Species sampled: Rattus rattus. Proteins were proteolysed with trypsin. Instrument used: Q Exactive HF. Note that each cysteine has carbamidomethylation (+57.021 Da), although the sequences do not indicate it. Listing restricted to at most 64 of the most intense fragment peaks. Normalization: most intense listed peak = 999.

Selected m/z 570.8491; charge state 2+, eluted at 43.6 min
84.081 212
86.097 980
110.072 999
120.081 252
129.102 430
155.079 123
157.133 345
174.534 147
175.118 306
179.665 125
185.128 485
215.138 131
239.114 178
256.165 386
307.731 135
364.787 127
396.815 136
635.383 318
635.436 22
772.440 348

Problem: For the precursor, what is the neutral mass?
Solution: 1139.684 Da, from (m/z − 1.00728) × 2.

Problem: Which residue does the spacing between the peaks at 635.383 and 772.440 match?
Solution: Gap of 137.057 observed, consistent with residue mass 137.059 for histidine (H).

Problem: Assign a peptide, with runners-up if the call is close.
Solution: LAALHTLFVR
Match probability: 0.98

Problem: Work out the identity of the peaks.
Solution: 86.097 [immonium L/I], 110.072 [immonium H], 120.081 [immonium F], 157.133 [a2], 175.118 [y1], 185.128 [b2], 215.138 [int. TL], 239.114 [int. HT], 256.165 [b3], 635.383 [y5], 772.440 [y6]

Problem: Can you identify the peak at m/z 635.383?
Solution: You are looking at y5 at m/z 635.383, which corresponds to the last 5 residues (TLFVR), charge 1+.

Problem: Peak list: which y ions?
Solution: y1, y5 and y6.